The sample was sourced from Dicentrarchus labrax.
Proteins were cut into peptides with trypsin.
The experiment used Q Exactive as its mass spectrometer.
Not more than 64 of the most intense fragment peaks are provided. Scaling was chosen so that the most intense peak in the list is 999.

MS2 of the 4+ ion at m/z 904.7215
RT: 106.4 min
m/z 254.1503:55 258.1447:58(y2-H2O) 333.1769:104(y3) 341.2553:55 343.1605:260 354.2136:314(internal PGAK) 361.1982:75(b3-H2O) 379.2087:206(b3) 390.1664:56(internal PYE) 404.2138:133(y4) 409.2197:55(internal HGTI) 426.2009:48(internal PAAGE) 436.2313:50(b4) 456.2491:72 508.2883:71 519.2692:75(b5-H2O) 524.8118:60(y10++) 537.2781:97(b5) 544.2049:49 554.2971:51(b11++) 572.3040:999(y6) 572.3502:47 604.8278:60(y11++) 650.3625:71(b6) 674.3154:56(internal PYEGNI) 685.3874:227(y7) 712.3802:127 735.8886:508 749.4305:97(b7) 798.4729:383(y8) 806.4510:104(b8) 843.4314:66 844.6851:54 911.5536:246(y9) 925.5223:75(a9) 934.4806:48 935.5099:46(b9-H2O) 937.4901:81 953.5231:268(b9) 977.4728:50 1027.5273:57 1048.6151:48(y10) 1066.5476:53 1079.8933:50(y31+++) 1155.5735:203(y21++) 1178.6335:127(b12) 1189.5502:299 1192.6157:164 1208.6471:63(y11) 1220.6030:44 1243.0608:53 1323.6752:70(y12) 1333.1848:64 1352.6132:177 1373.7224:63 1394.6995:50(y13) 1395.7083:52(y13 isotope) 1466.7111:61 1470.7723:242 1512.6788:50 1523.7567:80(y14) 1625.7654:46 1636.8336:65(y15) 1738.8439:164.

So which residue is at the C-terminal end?
That is lysine (K).

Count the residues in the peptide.
The peptide has 34 residues.

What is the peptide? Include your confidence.
LQHGTIVGFPGAKPYEGNILEADC(+57.02)HILIPAAGEK
Match confidence: secure

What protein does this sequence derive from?
glutamate dehydrogenase [NAD(P)(+)] (glud1b, A0A8C4IDJ8), residues 337 to 370; the same sequence is also encoded elsewhere (other genes: 1).